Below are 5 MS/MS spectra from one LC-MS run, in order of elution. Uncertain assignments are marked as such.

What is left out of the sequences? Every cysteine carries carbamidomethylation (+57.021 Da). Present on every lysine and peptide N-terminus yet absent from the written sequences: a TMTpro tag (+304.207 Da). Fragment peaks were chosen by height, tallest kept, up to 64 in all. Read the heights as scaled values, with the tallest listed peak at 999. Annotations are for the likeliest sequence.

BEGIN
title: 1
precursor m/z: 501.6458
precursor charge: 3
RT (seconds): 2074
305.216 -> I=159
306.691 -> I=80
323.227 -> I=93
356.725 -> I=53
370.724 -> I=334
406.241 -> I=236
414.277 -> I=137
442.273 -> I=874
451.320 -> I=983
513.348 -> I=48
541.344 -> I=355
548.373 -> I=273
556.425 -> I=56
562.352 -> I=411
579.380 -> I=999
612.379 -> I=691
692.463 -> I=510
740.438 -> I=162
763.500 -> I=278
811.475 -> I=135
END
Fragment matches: whole tag at 305.216 | b3^2+ at 306.691 | b4^2+ at 370.724 | b5^2+ at 406.241 | a1 at 414.277 | b1 at 442.273 | y1 at 451.320 | a2 at 513.348 | b2 at 541.344 | y2-NH3 at 562.352 | y2 at 579.380 | b3 at 612.379 | y3 at 692.463 | b4 at 740.438 | y4 at 763.500 | b5 at 811.475
First choice: HVAQALQK [very high, 99%]
Mods: only the fixed ones
Neutral mass: 1501.916 Da

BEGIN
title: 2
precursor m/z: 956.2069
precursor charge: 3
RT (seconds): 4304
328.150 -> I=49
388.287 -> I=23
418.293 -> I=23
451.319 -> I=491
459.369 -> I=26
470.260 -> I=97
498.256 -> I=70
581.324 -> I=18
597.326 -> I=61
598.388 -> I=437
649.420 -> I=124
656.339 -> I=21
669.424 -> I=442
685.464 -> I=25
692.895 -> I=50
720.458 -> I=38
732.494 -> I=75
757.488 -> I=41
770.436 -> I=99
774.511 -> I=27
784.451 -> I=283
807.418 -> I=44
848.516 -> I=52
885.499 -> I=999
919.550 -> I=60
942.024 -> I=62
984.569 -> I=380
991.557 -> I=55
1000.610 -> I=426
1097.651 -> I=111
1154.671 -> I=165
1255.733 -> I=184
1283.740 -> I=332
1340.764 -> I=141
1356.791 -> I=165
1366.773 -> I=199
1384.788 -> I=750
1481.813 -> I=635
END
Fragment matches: TPE internal at 328.150 | b1 at 418.293 | y1 at 451.319 | PETGL internal at 498.256 | PETGLV internal at 597.326 | y2 at 598.388 | y3 at 669.424 | b9^2+ at 692.895 | b4-NH3 at 757.488 | b4 at 774.511 | y4 at 784.451 | y5 at 885.499 | y6 at 984.569 | b6 at 1000.610 | y8 at 1154.671 | b8 at 1283.740 | a9 at 1356.791 | b9-H2O at 1366.773 | b9 at 1384.788 | y11 at 1481.813
First choice: IRLSPEPWTPETGLVTDAFK with an M+1 precursor [very high, 99%]
Mods: only the fixed ones
Neutral mass: 2865.599 Da (M+1 peak)

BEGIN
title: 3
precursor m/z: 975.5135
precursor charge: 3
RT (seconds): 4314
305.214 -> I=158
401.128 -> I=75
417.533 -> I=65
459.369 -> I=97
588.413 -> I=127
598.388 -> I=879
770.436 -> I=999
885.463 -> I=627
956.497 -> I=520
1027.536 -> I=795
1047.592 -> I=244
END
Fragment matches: whole tag at 305.214 | y2 at 598.388 | y4 at 770.436 | y5 at 885.463 | y6 at 956.497 | y7 at 1027.536
First choice: FPNRLNLEAINYM(ox)AADGDFK with an M+1 precursor [low, 40%] or FPNRLN(deam)LEAINYM(ox)AADGDFK [very low, 25%] or FPN(deam)RLNLEAINYM(ox)AADGDFK [very low, 15%]
The 1 Da shift has two readings: isotope or deamidation.
Neutral mass: 2923.519 Da (M+1 peak)

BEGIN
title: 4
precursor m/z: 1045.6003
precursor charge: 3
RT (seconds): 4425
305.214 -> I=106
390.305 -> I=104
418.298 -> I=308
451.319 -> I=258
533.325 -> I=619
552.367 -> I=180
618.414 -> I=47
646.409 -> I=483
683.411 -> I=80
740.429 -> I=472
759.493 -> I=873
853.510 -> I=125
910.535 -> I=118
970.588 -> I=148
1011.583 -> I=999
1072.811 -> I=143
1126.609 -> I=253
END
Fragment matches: whole tag at 305.214 | a1 at 390.305 | b1 at 418.298 | y1 at 451.319 | b2 at 533.325 | y2 at 552.367 | a3 at 618.414 | b3 at 646.409 | y3 at 683.411 | y4 at 740.429 | b4 at 759.493 | y5 at 853.510 | y6 at 910.535 | b6 at 970.588 | y7 at 1011.583 | y8 at 1126.609
First choice: IDIIPNPQERTLTLVDTGIGMTK with an M+1 precursor [very high, 99%]
Mods: only the fixed ones
Neutral mass: 3133.779 Da (M+1 peak)

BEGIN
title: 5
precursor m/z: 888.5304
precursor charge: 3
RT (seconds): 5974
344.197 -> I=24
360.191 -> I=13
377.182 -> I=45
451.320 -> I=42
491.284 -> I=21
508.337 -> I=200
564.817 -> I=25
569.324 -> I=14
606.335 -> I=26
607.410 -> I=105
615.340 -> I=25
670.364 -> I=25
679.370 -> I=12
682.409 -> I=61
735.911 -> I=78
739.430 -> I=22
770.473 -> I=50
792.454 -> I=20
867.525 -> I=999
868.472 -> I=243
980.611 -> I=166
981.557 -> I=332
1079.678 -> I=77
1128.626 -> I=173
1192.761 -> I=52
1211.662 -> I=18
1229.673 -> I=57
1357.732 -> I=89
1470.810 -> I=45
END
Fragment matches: PYV internal at 360.191 | FTQ internal at 377.182 | y1 at 451.320 | y2 at 508.337 | b2 at 569.324 | y3 at 607.410 | b3 at 682.409 | b4 at 739.430 | y4 at 770.473 | y5 at 867.525 | b5 at 868.472 | y6 at 980.611 | b6 at 981.557 | y7 at 1079.678 | b7 at 1128.626 | y8 at 1192.761 | b8-H2O at 1211.662 | b8 at 1229.673 | b9 at 1357.732 | b10 at 1470.810
First choice: TYIGEIFTQILVLPYVGK with an M+1 precursor [very high, 99%]
Mods: only the fixed ones
Neutral mass: 2662.569 Da (M+1 peak)

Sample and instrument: Organism: Homo sapiens. Experimental condition: run type: fraction series; extract: whole proteome (no phospho-enrichment); tmt channels: vehicle (DMSO) or ALK inhibitor (AL1), monoculture or coculture with fibroblasts, 4 replicates each; fraction: 20. Digested with trypsin. Instrument | Q Exactive.